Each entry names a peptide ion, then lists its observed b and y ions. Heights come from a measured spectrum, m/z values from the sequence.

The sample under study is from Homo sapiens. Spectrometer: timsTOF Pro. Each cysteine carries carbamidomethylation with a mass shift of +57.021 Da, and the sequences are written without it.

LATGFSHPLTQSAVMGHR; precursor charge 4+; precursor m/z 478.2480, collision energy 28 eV
369.199 46 y3
500.240 100 y4
550.287 15 y10²⁺
599.308 28 y5
656.338 23 b13²⁺
667.343 18 y12²⁺
670.345 43 y6
714.357 48 b7
757.377 29 y7
784.394 13 y14²⁺
811.410 37 b8
868.433 23 b17²⁺
885.436 19 y8
924.494 24 b9
986.484 26 y9
1153.600 12 b11
1196.620 15 y11

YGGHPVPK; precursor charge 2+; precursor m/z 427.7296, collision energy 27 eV
221.092 100 b2
415.172 90 b4
440.287 57 y4
512.225 44 b5
611.294 94 b6
634.367 59 y6
691.389 78 y7

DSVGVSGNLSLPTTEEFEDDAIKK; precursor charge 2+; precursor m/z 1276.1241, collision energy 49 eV
458.225 78 b5
459.329 100 y4
574.356 45 y5
689.383 68 y6
829.405 59 b9
916.437 41 b10
1029.521 30 b11
1126.574 59 b12
1324.627 60 y11
1522.727 35 y13
1635.811 16 y14

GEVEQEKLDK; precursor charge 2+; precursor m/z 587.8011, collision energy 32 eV
262.140 100 y2
375.224 76 y3
632.361 45 y5
672.284 65 b6
760.420 75 y6
889.463 61 y7
913.463 73 b8
988.531 74 y8
1028.490 41 b9

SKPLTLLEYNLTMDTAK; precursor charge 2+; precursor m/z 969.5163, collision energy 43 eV
216.134 97 b2
319.198 76 y3
426.271 73 b4
527.319 52 b5
640.403 58 b6
666.313 46 y6
753.487 47 b7
779.397 50 y7
882.529 47 b8
893.440 100 y8
1056.503 49 y9
1159.636 57 b10
1185.546 45 y10
1298.630 48 y11
1625.845 48 y14

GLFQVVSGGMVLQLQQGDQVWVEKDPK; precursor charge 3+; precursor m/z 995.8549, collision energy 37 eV
545.308 56 b5
644.377 43 b6
731.409 21 b7
1099.567 65 y19²⁺
1128.078 57 y20²⁺
1128.605 100 y9
1171.594 40 y21²⁺

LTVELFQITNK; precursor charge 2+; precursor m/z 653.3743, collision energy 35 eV
261.156 57 y2
362.203 97 y3
831.461 57 b7
944.545 100 b8
1091.609 69 y9

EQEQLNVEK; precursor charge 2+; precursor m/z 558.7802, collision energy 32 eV
276.155 38 y2
387.151 50 b3
489.267 68 y4
602.351 100 y5
730.409 73 y6
859.452 54 y7

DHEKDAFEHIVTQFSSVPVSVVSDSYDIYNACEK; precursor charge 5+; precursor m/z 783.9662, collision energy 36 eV
253.093 72 b2
276.155 100 y2
382.136 42 b3
507.223 53 y4
621.266 96 y5
775.865 80 b13²⁺
784.329 81 y6
897.413 8 y7
1012.440 42 y8
1321.617 7 b11